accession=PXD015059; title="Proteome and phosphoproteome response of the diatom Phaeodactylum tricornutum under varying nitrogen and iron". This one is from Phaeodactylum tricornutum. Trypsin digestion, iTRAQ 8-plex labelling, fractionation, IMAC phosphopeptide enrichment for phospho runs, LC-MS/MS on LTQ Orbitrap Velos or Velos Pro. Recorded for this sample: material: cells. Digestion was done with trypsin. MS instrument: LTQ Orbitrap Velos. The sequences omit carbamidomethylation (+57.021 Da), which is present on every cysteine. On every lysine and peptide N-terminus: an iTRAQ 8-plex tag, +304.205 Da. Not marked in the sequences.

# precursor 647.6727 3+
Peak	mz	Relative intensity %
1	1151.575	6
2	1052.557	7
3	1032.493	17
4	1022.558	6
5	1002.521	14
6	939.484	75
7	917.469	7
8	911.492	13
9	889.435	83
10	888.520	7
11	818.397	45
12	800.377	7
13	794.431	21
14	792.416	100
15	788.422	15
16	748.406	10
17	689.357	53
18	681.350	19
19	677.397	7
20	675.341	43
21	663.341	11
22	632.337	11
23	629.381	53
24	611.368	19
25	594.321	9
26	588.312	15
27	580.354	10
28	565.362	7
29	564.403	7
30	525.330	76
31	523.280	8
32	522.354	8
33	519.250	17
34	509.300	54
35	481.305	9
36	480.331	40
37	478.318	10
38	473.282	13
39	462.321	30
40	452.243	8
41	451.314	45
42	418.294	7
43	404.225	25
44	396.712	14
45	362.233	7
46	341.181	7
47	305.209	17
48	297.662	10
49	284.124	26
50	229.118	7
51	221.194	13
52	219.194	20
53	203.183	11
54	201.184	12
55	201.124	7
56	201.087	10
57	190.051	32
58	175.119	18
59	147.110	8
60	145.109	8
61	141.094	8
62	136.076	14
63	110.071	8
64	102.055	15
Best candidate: GFPADFIAEGLDQTR (almost certain, 99%)
Modified residues: only the fixed ones | Calculated mass: 1939.9946 Da | Mass error: +0.8 ppm | Intensity explained: 48% | Bond coverage: 12 of 14 | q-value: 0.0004 | Protein match: isoleucine--tRNA ligase (PTTT1_LOCUS22731, A0A8J9X4S7) | Stretches of unproven order: P3-A4, Q13-T14
Peak labels: 102.055 -> E immonium; 175.119 -> y1; 201.087 -> internal-AE; 201.124 -> internal-LD-CO; 229.118 -> internal-LD; 284.124 -> internal-PAD; 305.209 -> whole tag; 362.233 -> b1; 404.225 -> y3; 481.305 -> a2; 509.300 -> b2; 519.250 -> y4; 632.337 -> y5; 677.397 -> b4; 689.357 -> y6; 792.416 -> b5; 800.377 -> y7-H2O; 818.397 -> y7; 889.435 -> y8; 911.492 -> a6; 939.484 -> b6; 1002.521 -> y9; 1052.557 -> b7